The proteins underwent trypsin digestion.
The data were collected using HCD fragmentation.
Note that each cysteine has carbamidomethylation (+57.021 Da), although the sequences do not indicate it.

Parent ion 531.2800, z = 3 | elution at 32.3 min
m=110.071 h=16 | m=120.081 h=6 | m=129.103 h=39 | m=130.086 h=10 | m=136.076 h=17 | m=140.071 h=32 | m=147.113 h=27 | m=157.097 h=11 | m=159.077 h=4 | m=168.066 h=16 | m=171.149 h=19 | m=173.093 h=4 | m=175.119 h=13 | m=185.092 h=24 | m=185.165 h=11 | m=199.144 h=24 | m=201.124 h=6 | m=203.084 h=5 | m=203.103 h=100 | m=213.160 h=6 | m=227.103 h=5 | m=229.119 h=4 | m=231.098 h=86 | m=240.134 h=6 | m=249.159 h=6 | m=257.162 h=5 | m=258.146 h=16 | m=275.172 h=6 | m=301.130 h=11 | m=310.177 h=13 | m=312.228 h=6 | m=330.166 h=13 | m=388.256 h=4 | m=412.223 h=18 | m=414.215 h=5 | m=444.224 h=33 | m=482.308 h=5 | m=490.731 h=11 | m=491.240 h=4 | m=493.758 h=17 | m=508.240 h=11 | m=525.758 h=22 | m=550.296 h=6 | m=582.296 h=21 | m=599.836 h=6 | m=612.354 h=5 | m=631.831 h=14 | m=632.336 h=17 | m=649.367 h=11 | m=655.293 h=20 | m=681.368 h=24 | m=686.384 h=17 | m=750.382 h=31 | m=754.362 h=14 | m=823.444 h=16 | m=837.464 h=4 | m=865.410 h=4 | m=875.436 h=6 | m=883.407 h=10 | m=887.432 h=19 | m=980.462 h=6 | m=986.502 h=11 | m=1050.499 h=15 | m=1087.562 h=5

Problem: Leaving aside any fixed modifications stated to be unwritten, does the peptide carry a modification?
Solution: Yep: oxidation on M9.

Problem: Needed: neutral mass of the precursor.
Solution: 1590.818 Da = 3 × (m/z − 1.00728).

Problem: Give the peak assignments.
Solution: 147.11 y1 +K, 275.17 y2 +Q, 388.26 y3 +L, 750.38 y7, 887.43 y8 +H, 444.22 y8++, 1050.50 y9 +Y, 525.76 y9++, 582.30 y10++ +I, 631.83 y11++ +V, 681.37 y12++ +V, 231.10 b2 +TE, 330.17 b3 +V, 129.10 y1-H2O, 130.09 y1-NH3, 257.16 y2-H2O, 258.15 y2-NH3, 686.38 y7-CH4SO, 823.44 y8-CH4SO, 412.22 y8-CH4SO++, 986.50 y9-CH4SO, 493.76 y9-CH4SO++, 550.30 y10-CH4SO++, 599.84 y11-CH4SO++, 649.37 y12-CH4SO++, 203.10 a2, 159.08 internal-SA, 171.15 internal-VV-CO, 185.17 internal-VI-CO, 199.14 internal-VV, 201.12 internal-EV-CO, 213.16 internal-VI, 229.12 internal-EV, 301.13 internal-YH, 312.23 internal-VVI, 414.22 internal-IYH, 110.07 imm(H), 136.08 imm(Y), 632.34 y11++ isotope

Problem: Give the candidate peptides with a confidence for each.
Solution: TEVVIYHGM(ox)SALQK
Probability: 99%

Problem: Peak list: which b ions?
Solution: b2 and b3.

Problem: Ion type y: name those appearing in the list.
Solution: y1, y2, y3, y7, y8, y9, y10, y11 and y12.

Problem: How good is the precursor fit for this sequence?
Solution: The error is +6.6 ppm relative to the theoretical m/z of 531.2765.

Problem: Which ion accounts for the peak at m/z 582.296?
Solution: Ion y10++ is the peak at m/z 582.296: the last 10 residues (IYHGMSALQK), charge 2+.